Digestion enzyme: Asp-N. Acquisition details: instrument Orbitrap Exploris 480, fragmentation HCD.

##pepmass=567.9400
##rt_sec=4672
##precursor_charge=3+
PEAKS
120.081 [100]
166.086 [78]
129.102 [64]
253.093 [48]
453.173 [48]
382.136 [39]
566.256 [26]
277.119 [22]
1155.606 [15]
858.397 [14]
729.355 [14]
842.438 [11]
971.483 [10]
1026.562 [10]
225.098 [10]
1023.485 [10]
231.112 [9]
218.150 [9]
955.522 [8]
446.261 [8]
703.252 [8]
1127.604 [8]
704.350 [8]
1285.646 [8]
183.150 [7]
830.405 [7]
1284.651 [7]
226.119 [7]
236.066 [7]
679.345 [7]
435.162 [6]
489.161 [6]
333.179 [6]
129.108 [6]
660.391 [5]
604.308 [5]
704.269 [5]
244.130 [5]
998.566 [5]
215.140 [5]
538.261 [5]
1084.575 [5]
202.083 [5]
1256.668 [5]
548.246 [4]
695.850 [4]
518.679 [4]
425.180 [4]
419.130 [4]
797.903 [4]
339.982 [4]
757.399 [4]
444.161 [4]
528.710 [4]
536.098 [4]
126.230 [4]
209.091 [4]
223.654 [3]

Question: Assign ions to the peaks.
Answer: [(166.09, "y1 +F"), (253.09, "b2 +DH"), (382.14, "b3 +E"), (453.17, "b4 +A"), (566.26, "b5 +I"), (679.35, "b6 +L"), (604.31, "b11^2"), (704.35, "b13^2 +AE"), (277.12, "y2-H2O"), (435.16, "b4-H2O"), (548.25, "b5-H2O"), (225.10, "a2"), (425.18, "a4"), (538.26, "a5"), (226.12, "internal-GSV-H2O"), (244.13, "internal-GSV"), (120.08, "Imm-F")]

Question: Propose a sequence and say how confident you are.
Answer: DHEAILGSVREAEEF
Confidence: high

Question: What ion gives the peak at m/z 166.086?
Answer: Identity of m/z 166.086: y1 - the last residue (F), charge 1+.

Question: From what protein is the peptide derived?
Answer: Reticulocalbin-3 (LOC113501104, A0A7E5WB83), residues 61 to 75.

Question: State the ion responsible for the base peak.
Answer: The peak at m/z 120.081 belongs to Imm-F, i.e. the immonium ion of phenylalanine.

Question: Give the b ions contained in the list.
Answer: b2, b3, b4, b5, b6, b11 and b13.